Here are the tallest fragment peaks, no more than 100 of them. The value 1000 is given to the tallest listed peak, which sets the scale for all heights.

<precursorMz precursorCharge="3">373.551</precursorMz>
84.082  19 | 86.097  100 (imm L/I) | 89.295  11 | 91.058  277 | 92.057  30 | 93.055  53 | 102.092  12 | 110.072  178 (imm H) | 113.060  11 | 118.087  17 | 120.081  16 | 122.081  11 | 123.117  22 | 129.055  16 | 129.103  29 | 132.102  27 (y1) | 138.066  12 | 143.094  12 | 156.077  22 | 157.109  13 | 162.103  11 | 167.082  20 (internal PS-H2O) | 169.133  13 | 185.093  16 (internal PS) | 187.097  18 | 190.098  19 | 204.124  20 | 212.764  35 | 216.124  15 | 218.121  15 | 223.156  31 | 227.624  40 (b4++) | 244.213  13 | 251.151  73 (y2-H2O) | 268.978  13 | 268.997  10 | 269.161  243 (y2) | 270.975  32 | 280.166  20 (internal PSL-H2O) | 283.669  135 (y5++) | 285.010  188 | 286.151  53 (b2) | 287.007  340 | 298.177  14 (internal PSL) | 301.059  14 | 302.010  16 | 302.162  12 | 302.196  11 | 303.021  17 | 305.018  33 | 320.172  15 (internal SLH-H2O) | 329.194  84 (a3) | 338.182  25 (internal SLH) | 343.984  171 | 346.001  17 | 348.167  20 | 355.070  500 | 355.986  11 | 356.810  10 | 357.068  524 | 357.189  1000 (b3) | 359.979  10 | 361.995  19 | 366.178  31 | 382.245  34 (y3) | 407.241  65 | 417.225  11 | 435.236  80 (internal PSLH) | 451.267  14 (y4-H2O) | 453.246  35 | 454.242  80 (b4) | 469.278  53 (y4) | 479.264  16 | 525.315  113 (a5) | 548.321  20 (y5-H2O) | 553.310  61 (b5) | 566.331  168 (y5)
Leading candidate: REAPVPSLHL (99%)
PTMs: none | Molecular formula: C50H83N15O14 | Monoisotopic mass: 1117.6244 Da | Intensity explained: 48% | Bonds covered: 8 of 9 | From protein: Adipose-secreted signaling protein (ADISSP, Q9GZN8) | Residues: 81-90 | Species: Homo sapiens | Observed mass: 1117.631 Da | Stretches of unproven order: R1-E2

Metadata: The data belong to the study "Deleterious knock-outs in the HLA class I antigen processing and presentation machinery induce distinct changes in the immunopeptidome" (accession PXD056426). The sample is from Homo sapiens. The sample: strain: HAP1; material: cultured cells; extract: HLA class I immunopeptides (W6/32 immunoprecipitation). The peptides under study were measured in the absence of a protease digestion step. Data were collected with HCD fragmentation on Q Exactive HF.